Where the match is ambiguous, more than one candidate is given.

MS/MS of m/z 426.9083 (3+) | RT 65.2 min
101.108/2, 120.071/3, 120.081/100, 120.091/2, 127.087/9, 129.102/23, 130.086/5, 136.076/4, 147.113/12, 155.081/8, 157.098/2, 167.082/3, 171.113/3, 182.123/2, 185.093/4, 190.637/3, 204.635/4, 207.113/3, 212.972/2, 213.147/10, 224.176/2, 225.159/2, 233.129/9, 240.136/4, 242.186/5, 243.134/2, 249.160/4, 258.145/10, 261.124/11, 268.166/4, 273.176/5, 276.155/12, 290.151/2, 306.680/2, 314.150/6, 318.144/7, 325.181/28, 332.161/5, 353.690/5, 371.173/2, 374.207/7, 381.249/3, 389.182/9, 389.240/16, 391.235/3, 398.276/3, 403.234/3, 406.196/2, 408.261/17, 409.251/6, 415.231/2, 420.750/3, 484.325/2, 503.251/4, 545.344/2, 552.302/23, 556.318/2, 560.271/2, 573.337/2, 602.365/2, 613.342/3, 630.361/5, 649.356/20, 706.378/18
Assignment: KLPSFGPYLEK
Certainty: 99%
Modified residues: none | Calculated mass: 1277.7020 Da | Error: +0.9 ppm | Share of listed intensity explained: 84% | Backbone bonds with an ion: 7 of 10 | Protein's organism: Bos taurus
Annotation:
101.108: a1
120.081: Imm-F
127.087: internal GP-CO
129.102: y1-H2O
130.086: y1-NH3
136.076: Imm-Y
147.113: y1
155.081: internal GP
157.098: internal PS-CO
167.082: internal PS-H2O
185.093: internal PS
204.635: b4-H2O 2+
224.176: b2-H2O
225.159: b2-NH3
233.129: internal PY-CO
242.186: b2
243.134: internal LE
258.145: y2-H2O
261.124: internal PY
276.155: y2
306.680: b6-H2O 2+
314.150: internal PSF-H2O
318.144: internal GPY
325.181: y5 2+
332.161: internal PSF
353.690: y6 2+
374.207: internal PYL
389.182: internal PSFG
389.240: y3
406.196: internal YLE
408.261: b4-H2O
503.251: internal PYLE
545.344: a5
552.302: y4
556.318: b5-NH3
573.337: b5
602.365: a6
630.361: b6
649.356: y5
706.378: y6

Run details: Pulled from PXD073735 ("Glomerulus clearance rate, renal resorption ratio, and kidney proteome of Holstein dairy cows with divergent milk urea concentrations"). Biological source: Bos taurus. The sample: strain: German Holstein; material: kidney cortex and medulla; medium: total mixed ration, 15% crude protein. Digest: trypsin. Spectra were acquired on Q Exactive HF.